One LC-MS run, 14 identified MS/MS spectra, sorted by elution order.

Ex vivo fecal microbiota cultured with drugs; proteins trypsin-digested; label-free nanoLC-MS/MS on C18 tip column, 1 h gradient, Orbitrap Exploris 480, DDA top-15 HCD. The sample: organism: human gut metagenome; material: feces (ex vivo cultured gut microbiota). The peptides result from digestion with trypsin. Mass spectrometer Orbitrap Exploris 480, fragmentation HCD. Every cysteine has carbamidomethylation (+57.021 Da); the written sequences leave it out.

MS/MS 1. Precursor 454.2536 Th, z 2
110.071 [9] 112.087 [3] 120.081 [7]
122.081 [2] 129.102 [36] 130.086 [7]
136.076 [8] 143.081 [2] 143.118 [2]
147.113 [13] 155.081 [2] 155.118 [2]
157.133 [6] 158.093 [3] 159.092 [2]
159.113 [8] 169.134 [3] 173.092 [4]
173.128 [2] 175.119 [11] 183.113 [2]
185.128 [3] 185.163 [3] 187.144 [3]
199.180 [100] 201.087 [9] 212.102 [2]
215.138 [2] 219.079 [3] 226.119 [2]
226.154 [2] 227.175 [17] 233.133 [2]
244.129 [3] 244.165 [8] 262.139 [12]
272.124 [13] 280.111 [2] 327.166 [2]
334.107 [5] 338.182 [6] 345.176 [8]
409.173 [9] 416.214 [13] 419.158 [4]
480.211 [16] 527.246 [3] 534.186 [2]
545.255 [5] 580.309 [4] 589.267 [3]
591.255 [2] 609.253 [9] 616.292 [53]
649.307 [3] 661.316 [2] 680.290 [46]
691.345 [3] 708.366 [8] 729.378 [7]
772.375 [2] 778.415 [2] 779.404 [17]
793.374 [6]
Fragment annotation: y1 +R (175.119), y2 +Y (338.182), y4 +LE (580.309), y5 +Q (708.366), y6 +A (779.404), y1-NH3 (158.093), y5-NH3 (691.345), b2-NH3 (183.113), immonium R-NH3 (112.087), immonium Y (136.076)
Proposed peptides:
- KAQLEYR [90%]
Chemical formula: C40H66N12O12; Matched intensity: 11%; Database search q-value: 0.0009

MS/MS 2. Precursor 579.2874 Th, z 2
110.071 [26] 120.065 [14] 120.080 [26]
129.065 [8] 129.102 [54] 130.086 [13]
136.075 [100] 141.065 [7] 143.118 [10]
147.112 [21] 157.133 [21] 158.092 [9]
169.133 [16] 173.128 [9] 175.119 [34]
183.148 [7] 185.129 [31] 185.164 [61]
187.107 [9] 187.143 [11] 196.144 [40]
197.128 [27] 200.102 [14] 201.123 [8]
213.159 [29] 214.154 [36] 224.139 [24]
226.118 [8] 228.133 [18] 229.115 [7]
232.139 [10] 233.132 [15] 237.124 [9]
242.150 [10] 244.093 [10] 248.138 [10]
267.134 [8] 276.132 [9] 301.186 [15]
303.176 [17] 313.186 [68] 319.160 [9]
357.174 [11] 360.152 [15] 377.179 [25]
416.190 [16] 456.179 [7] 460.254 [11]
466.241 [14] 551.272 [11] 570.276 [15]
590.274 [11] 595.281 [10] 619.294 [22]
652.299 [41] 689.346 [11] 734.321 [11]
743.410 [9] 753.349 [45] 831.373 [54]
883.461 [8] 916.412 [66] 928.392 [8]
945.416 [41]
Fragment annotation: y1 +R (175.119), y2 +G (232.139), y5 +NCL (619.294), y6 +D (734.321), y7 +P (831.373), y7 2+ (416.190), y8 +N (945.416), b2 +VI (213.159), y1-NH3 (158.092), y8-NH3 (928.392), a2 (185.164), precursor-H2O 2+ (570.276)
Proposed peptides:
- VINPDNCLGR [99%]
Chemical formula: C47H80N16O16S; Matched intensity: 23%; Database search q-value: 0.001

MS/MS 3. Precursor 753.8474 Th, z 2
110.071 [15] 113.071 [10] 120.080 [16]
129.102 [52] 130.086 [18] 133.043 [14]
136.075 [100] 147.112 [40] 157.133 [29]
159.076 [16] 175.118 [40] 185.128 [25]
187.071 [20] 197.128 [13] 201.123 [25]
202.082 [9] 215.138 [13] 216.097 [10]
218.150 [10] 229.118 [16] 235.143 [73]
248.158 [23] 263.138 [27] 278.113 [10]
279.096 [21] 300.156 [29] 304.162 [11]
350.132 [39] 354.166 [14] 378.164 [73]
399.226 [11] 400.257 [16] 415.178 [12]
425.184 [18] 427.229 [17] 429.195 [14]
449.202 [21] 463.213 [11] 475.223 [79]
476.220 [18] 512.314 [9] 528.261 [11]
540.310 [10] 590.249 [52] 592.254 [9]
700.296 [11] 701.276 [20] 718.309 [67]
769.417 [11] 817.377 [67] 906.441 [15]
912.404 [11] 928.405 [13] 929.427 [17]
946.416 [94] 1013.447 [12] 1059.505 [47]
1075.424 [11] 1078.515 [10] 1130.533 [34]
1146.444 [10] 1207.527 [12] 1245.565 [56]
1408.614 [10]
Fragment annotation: y1 +K (147.112), y2 +T (248.158), y7 (769.417), y10 +DYC (1207.527), b2 +AD (187.071), b3 +I (300.156), b4 +D (415.178), b9 (1075.424), b10 +A (1146.444), y1-H2O (129.102), y1-NH3 (130.086), a2 (159.076), immonium H (110.071), immonium C(cam) (133.043), immonium Y (136.075)
Proposed peptides:
- ADIDYCHAEALTK [99%]
Chemical formula: C64H99N17O23S; Matched intensity: 23%; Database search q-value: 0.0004

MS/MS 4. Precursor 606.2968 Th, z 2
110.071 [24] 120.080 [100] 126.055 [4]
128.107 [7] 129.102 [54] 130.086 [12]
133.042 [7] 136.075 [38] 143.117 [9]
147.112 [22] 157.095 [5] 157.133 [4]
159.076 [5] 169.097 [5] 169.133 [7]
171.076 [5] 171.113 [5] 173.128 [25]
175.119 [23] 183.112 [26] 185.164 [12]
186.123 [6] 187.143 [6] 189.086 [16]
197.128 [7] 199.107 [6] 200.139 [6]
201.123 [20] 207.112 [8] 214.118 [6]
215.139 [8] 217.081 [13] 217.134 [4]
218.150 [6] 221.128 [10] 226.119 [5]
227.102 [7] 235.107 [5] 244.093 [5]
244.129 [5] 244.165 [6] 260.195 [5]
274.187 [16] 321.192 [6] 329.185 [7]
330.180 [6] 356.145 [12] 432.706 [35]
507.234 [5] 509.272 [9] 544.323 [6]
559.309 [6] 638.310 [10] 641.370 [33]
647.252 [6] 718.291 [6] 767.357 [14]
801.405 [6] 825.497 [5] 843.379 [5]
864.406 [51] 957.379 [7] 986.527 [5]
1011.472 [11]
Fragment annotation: y1 +K (147.112), y2 +A (218.150), y4 +YQ (509.272), y5 +E (638.310), y6 +E (767.357), y7 +P (864.406), y7 2+ (432.706), y8 +F (1011.472), b2 +VT (201.123), y1-H2O (129.102), y1-NH3 (130.086), y2-H2O (200.139), y3-NH3 (329.185), b2-H2O (183.112), b3-H2O (330.180), a2 (173.128), internal PE-CO (199.107), internal PE (227.102), internal PEE (356.145), immonium F (120.080), immonium Y (136.075)
Proposed peptides:
- VTFPEEYQAK [90%]
Chemical formula: C56H82N12O18; Matched intensity: 58%; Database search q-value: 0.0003

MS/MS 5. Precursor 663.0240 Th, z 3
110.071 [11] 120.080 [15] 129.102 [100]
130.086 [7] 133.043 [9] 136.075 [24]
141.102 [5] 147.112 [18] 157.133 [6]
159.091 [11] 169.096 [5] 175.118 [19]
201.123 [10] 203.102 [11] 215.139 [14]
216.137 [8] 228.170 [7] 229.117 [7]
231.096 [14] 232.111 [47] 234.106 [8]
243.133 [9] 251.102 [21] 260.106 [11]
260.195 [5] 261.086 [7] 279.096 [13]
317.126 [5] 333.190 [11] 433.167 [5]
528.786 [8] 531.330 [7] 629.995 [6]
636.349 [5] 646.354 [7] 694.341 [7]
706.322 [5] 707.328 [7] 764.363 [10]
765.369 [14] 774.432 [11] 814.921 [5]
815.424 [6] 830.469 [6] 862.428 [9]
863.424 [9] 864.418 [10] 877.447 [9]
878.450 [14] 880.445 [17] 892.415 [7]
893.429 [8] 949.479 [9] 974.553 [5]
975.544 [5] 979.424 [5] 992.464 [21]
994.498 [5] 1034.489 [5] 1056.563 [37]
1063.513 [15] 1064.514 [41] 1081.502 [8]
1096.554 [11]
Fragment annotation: y1 +R (175.118), y5 (646.354), y7 +AL (830.469), y9 +PE (1056.563), y9 2+ (528.786), y11 2+ +SK (636.349), y14 2+ +EID (814.921), y15 2+ +M (880.445), y16 3+ +K (629.995), b2 +VK (228.170), y14 2+ iso1 (815.424)
Proposed peptides:
- VKMEIDSKPEALDKLDR [90%]
Chemical formula: C85H147N23O29S; Matched intensity: 15%; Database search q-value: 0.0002

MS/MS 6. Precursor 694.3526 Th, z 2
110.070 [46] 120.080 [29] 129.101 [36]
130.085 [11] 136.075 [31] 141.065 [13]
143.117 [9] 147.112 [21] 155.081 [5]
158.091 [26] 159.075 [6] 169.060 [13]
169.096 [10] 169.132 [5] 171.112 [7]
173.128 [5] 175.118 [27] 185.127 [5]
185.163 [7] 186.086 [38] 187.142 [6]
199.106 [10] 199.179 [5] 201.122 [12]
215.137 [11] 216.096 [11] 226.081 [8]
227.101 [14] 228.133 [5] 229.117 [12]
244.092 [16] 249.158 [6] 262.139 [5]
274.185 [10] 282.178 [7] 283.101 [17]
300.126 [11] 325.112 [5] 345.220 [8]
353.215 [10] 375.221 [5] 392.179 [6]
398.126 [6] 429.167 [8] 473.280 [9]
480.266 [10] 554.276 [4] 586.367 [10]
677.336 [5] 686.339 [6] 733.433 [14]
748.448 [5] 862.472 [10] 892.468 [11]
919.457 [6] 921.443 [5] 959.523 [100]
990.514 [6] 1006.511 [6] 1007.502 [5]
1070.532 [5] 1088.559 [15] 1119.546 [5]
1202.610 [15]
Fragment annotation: y1 +R (175.118), y2 +V (274.185), y3 +A (345.220), y4 +Q (473.280), y5 +L (586.367), y6 +F (733.433), y7 +E (862.472), y8 +P (959.523), y8 2+ (480.266), y9 +E (1088.559), y10 +N (1202.610), b2 +NA (186.086), b3 +N (300.126), b4 +E (429.167), b2-NH3 (169.060), b3-NH3 (283.101), a2 (158.091), internal AV-CO (143.117), internal AV (171.112), internal EP-CO (199.106), internal NE-CO (216.096), internal NE-H2O (226.081), internal EP (227.101), internal NE (244.092), immonium F (120.080)
Proposed peptides:
- NANEPEFLQAVR [99%]
Chemical formula: C60H94N18O20; Matched intensity: 55%; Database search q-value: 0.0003

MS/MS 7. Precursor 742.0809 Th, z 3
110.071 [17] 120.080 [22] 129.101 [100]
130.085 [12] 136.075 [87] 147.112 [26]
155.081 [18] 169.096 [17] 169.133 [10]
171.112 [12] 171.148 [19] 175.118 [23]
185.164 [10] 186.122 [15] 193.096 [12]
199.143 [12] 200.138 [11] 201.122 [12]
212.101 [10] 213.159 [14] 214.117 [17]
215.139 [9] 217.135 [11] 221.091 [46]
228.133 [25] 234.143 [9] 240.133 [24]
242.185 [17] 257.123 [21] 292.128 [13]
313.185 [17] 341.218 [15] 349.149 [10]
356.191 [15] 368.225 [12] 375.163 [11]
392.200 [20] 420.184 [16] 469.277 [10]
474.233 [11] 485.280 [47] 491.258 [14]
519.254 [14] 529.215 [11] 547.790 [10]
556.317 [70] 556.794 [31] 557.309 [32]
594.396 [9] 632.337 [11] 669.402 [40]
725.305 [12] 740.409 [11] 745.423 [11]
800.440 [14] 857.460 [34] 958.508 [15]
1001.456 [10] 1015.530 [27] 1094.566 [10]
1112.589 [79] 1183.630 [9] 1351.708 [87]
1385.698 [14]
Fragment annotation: y1 +R (175.118), y3 2+ +PV (186.122), y5 +GG (485.280), y6 +A (556.317), y7 +I (669.402), y8 +M (800.440), y9 +G (857.460), y10 +T (958.508), y11 +G (1015.530), y12 +P (1112.589), y12 2+ (556.794), y15 +PAA (1351.708), y16 2+ +K (740.409), b2 +YG (221.091), b3 +A (292.128), b4 +G (349.149), b5 +A (420.184), b6 +V (519.254), b7 +L (632.337), b8 +L (745.423), y12-H2O (1094.566), y12-H2O 2+ (547.790), a2 (193.096), a6 (491.258), internal PG (155.081), internal PA (169.096), internal AV (171.112), internal VL-CO (185.164), internal GGP (212.101), internal VL (213.159), internal GAV (228.133), internal PAA (240.133), internal LK (242.185), internal GAGA (257.123), internal GAVL (341.218), internal KPAA (368.225), immonium Y (136.075)
Proposed peptides:
- YGAGAVLLKPAAPGTGMIAGGPVR [99%]
Chemical formula: C100H166N28O27S; Matched intensity: 67%; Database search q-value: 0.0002

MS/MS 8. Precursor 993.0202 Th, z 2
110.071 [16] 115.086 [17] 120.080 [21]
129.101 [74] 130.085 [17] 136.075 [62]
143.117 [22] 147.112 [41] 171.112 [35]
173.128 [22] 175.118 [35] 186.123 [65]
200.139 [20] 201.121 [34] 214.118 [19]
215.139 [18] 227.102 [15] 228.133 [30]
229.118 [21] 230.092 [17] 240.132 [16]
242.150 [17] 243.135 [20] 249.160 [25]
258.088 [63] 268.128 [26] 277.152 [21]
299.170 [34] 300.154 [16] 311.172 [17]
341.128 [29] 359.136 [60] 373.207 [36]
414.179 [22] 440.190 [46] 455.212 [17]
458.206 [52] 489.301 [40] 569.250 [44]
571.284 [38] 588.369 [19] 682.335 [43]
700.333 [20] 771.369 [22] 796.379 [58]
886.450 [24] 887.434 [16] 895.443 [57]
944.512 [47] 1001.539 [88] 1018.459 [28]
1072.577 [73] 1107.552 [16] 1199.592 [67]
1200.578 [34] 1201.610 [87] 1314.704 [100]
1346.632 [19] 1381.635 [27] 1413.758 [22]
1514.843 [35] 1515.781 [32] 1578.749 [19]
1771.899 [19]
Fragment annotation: y1 +K (147.112), y4 +TQI (489.301), y5 +V (588.369), y8 +PCV (944.512), y9 +G (1001.539), y10 +A (1072.577), y11 +E (1201.610), y12 +I (1314.704), y13 +V (1413.758), y16 +PCT (1771.899), y16 2+ (886.450), b2 +NV (214.118), b3 +P (311.172), y1-H2O (129.101), y1-NH3 (130.085), a2 (186.123), internal PCT-H2O (341.128), internal PCT (359.136), internal GPCV (414.179), internal VPCT (458.206), internal PCTVI (571.284), internal PCTVIE (700.333)
Proposed peptides:
- NVPCTVIEAGPCVVTQIK [90%]
Chemical formula: C85H145N23O27S2; Matched intensity: 44%; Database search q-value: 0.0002

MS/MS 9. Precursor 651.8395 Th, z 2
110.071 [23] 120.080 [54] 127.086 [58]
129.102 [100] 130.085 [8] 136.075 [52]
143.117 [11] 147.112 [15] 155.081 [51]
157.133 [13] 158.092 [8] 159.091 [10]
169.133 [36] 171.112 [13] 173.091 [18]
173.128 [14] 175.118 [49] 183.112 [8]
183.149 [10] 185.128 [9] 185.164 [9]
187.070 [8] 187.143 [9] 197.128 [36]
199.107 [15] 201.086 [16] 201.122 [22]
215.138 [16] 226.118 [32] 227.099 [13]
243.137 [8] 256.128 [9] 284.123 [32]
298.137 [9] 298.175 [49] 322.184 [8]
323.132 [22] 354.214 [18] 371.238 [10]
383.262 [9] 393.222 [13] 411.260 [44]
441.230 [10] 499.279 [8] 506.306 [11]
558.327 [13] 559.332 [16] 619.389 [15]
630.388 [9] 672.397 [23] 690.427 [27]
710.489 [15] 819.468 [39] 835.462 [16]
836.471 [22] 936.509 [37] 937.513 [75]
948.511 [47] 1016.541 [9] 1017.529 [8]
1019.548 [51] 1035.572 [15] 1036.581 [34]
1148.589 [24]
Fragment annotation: y1 +R (175.118), y2 +F (322.184), y3 +A (393.222), y4 +I (506.306), y5 +L (619.389), y6 +A (690.427), y7 +E (819.468), y8 +E (948.511), y9 +A (1019.548), y10 +E (1148.589), b2 +GP (155.081), b3 +E (284.123), y1-NH3 (158.092), a2 (127.086), a3 (256.128), internal PEA (298.137), immonium F (120.080)
Proposed peptides:
- GPEAEEALIAFR [99%]
Chemical formula: C58H91N15O19; Matched intensity: 34%; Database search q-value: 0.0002

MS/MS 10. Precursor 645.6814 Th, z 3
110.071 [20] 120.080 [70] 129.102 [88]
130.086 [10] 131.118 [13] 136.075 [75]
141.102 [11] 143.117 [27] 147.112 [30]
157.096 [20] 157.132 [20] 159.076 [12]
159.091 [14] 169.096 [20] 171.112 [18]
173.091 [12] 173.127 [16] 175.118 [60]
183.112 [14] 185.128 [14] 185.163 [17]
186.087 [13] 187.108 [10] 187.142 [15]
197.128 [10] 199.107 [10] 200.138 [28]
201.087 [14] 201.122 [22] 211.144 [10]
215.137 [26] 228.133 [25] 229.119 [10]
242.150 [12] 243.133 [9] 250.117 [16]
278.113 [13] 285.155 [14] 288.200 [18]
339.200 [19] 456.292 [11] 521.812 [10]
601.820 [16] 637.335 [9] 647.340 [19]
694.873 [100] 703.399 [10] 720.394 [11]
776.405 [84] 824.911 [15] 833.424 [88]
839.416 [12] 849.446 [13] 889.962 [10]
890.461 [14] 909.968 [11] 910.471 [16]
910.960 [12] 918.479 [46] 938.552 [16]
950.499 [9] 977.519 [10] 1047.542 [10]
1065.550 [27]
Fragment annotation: y1 +R (175.118), y4 +PIA (456.292), y9 2+ (521.812), y10 2+ +C (601.820), y12 2+ +VS (694.873), y13 2+ +Y (776.405), y14 2+ +N (833.424), y15 2+ +L (889.962), y16 2+ +G (918.479), b2 +VG (157.096), y8-NH3 (938.552), y14-NH3 2+ (824.911), y16-NH3 2+ (909.968), a2 (129.102), internal GL-CO (143.117), internal IA-CO (157.132), internal VS-H2O (169.096), internal GL (171.112), internal IA (185.128), internal VS (187.108), internal VP (197.128), internal LN-CO (200.138), internal PI (211.144), internal LN (228.133), internal NY-CO (250.117), internal NY (278.113), internal GLN (285.155), immonium F (120.080), immonium Y (136.075), y15 2+ iso1 (890.461), y16-NH3 2+ iso1 (910.471)
Proposed peptides:
- VGLNYVSCSPFRVPIAR [99%]
Chemical formula: C87H139N25O23S; Matched intensity: 67%; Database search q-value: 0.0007

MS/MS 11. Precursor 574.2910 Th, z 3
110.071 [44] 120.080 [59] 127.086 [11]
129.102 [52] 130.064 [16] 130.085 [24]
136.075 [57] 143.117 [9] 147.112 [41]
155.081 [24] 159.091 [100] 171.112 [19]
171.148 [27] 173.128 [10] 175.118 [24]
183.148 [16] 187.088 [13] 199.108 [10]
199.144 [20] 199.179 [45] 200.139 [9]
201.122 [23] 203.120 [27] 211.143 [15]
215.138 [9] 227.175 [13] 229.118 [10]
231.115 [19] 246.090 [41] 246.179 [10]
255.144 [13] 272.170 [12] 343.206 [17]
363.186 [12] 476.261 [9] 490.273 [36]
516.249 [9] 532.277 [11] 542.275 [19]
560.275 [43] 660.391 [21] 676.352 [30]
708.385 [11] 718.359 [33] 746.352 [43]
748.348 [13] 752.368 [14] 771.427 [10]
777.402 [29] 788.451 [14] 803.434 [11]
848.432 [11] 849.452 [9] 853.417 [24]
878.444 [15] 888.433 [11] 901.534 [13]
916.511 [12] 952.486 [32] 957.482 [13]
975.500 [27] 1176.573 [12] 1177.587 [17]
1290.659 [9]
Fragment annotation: y1 +R (175.118), y2 +P (272.170), y3 +A (343.206), y4 +F (490.273), y5 +W (676.352), y6 +T (777.402), y7 +T (878.444), y8 +P (975.500), b5 (560.275), b6 +W (746.352), y2-NH3 (255.144), y8-H2O (957.482), a5 (532.277), a6 (718.359), immonium F (120.080), immonium W (159.091)
Proposed peptides:
- RTNSTWPTTWFAPR [99%]
Chemical formula: C79H113N23O21; Matched intensity: 36%; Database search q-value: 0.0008

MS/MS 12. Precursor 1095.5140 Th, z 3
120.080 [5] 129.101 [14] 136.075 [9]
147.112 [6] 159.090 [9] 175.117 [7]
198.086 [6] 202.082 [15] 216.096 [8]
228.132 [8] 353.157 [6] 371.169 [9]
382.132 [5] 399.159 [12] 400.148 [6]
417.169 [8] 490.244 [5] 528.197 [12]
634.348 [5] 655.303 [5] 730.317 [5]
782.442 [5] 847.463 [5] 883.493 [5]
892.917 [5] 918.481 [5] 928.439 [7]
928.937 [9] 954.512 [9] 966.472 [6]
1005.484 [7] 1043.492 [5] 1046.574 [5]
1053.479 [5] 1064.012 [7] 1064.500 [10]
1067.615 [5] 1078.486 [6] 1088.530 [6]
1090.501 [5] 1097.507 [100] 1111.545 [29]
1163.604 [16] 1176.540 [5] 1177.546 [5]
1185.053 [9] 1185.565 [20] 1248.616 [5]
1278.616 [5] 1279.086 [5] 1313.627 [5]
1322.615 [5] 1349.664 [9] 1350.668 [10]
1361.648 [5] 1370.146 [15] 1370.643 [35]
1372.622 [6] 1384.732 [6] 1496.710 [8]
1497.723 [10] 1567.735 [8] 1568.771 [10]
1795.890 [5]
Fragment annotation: y1 +K (147.112), y5 (634.348), y7 +GR (847.463), y9 +QA (1046.574), y11 +SD (1248.616), y12 +T (1349.664), y13 +F (1496.710), y18 2+ (1005.484), y20 2+ +PD (1111.545), y21 2+ +F (1185.053), y24 2+ +PSW (1370.146), b2 +SN (202.082), b4 +NT (417.169), y1-H2O (129.101), y21-NH3 2+ (1176.540), y24-NH3 2+ (1361.648), b4-H2O (399.159), b4-NH3 (400.148), b5-H2O (528.197), internal PSW-H2O (353.157), internal PSW (371.169), internal PSWFPD (730.317), immonium F (120.080), immonium Y (136.075), immonium W (159.090), y21 2+ iso1 (1185.565), y12 iso1 (1350.668), y24 2+ iso1 (1370.643), y13 iso1 (1497.723)
Proposed peptides:
- SNNTEPSWFPDSQNLAFTSDQAGRPQVYK [90%]
Chemical formula: C144H210N40O49; Matched intensity: 48%; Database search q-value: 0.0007

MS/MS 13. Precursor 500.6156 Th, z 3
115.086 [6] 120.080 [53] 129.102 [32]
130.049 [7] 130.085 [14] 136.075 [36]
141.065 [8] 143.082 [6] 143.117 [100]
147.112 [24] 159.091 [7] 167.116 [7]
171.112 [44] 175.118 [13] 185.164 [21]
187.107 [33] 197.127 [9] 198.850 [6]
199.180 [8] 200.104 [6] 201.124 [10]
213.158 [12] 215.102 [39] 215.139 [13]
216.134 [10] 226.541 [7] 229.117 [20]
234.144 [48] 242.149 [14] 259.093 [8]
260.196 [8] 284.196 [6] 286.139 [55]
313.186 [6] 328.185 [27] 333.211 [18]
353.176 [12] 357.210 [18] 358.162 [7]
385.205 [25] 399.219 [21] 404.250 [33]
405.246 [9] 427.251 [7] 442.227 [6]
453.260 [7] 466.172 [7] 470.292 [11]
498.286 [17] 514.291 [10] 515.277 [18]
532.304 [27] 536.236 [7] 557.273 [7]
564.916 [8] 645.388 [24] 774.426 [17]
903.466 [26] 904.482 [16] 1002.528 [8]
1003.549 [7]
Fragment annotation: y1 +K (147.112), y2 +S (234.144), y3 +V (333.211), y4 +A (404.250), y5 +Q (532.304), y6 +L (645.388), y7 +E (774.426), y8 +E (903.466), y9 +V (1002.528), b2 +AV (171.112), b3 +D (286.139), b4 +V (385.205), b5 +L (498.286), y1-H2O (129.102), y1-NH3 (130.085), y2-H2O (216.134), y5-H2O (514.291), y5-NH3 (515.277), a2 (143.117), a4 (357.210), a5 (470.292), internal VL-CO (185.164), internal VS (187.107), internal VE-CO (201.124), internal VL (213.158), internal VD (215.102), internal VE (229.117), internal LQ (242.149), internal EE (259.093), internal LQA (313.186), internal DVL (328.185), internal VDVL (427.251), internal ELQA (442.227)
Proposed peptides:
- AVDVLVEELQAVSK [99%]
Chemical formula: C66H114N16O23; Matched intensity: 71%; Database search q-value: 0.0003

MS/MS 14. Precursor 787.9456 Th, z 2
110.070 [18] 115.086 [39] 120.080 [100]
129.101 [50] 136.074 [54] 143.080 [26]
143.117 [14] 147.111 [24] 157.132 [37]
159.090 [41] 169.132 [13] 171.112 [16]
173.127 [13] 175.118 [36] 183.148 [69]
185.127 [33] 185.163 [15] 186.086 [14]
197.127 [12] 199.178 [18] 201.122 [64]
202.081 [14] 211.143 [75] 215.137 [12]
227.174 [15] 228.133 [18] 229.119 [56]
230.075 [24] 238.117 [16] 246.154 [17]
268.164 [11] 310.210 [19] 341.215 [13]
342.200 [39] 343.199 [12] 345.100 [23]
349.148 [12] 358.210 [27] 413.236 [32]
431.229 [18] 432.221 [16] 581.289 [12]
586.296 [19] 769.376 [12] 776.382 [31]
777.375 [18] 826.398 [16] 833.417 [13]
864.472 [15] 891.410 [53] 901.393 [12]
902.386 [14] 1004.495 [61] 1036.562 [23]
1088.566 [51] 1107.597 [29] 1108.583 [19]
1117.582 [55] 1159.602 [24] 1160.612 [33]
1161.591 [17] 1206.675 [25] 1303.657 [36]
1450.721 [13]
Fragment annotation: y1 +K (147.111), y8 (864.472), y10 +TA (1036.562), y11 +A (1107.597), y12 +V (1206.675), y1-H2O (129.101), y2-NH3 (201.122), b3-H2O (238.117), a3 (228.133), immonium F (120.080)
Proposed peptides:
- GTPIVATAITDFVAAK [90%]
Chemical formula: C72H119N17O22; Matched intensity: 20%; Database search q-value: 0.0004
Another precursor seems to contribute: AANDDLLNSFWLLDSEKGEAR [z=3] - b2 (143.080), y1 (175.118), y2 (246.154), y7 (776.382), y8 (891.410), y9 (1004.495), y10 (1117.582), y11 (1303.657), y12 (1450.721)